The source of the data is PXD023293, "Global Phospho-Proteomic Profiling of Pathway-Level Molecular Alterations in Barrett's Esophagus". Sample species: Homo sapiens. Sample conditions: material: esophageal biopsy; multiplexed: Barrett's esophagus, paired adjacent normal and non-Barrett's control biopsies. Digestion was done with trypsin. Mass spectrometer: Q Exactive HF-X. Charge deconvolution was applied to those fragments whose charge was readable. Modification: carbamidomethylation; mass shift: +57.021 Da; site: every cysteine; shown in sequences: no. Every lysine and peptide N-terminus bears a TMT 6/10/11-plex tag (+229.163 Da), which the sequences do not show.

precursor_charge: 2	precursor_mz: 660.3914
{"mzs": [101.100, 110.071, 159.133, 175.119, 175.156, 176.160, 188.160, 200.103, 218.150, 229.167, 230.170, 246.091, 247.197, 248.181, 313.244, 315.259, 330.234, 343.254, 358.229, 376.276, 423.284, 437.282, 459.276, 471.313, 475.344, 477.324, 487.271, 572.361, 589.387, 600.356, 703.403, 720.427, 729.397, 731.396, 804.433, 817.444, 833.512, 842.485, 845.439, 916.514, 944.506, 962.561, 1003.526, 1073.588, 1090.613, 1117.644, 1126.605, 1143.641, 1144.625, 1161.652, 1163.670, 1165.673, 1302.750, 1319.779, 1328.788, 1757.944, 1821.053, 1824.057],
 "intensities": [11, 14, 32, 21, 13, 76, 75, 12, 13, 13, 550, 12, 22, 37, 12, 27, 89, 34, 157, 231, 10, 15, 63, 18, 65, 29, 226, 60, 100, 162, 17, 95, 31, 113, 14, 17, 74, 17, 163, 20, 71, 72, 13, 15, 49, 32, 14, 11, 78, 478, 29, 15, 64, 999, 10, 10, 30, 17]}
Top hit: QELMNVK
Confidence: confident, 99%
Also possible: n/a
PTMs: only the fixed ones
Mass error: -0.2 ppm
Bond coverage: 6 of 6
Termini: one end was not made by the enzyme
Peak assignments:
1319.779 → p+
230.170 → intact tag
376.276 → y1+
487.271 → b2+
845.439 → b5+
600.356 → b3+
358.229 → b1+
731.396 → b4+
589.387 → y3+
720.427 → y4+
330.234 → a1+
833.512 → y5+
962.561 → y6+
944.506 → b6+
475.344 → y2+
459.276 → a2+
572.361 → a3+
916.514 → a6+
703.403 → y4-NH3+
817.444 → a5+